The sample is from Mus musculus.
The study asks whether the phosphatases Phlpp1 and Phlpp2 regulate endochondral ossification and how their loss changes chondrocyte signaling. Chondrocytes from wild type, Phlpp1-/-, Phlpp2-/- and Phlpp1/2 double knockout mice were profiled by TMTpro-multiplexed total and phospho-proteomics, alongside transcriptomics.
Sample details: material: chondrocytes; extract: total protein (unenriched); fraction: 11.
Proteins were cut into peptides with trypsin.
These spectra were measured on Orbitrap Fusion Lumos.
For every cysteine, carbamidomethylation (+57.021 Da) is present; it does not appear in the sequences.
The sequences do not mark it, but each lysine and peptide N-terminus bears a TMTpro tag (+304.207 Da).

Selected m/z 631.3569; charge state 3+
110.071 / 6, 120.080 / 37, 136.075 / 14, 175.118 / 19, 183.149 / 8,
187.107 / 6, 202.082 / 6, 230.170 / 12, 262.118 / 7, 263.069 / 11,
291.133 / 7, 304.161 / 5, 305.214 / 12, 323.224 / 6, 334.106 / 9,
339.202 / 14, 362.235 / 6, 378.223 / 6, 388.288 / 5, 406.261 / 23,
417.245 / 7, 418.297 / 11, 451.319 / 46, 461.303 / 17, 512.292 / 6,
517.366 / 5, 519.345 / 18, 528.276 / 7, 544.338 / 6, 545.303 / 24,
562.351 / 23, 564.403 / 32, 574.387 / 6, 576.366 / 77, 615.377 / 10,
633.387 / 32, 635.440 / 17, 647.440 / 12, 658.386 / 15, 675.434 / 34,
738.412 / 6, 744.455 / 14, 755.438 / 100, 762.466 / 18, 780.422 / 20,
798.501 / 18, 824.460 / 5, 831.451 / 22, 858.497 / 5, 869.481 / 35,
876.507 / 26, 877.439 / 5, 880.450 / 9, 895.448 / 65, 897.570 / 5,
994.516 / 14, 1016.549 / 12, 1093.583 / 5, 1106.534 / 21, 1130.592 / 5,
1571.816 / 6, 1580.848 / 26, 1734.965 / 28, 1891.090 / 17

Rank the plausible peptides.
TIGVSNFNPLQIER (99%)

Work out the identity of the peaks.
120.080 (immonium F), 175.118 (y1+), 187.107 (internal-VS), 202.082 (internal-SN), 262.118 (internal-NF), 304.161 (y2+), 305.214 (intact tag), 339.202 (internal-PLQ), 378.223 (y6++), 406.261 (b1+), 417.245 (y3+), 519.345 (b2+), 528.276 (y4-NH3+), 545.303 (y4+), 576.366 (b3+), 647.440 (a4+), 658.386 (y5+), 675.434 (b4+), 738.412 (y6-NH3+), 744.455 (b5-H2O+), 755.438 (y6+), 762.466 (b5+), 858.497 (b6-H2O+), 869.481 (y7+), 876.507 (b6+), 1016.549 (y8+), 1130.592 (y9+)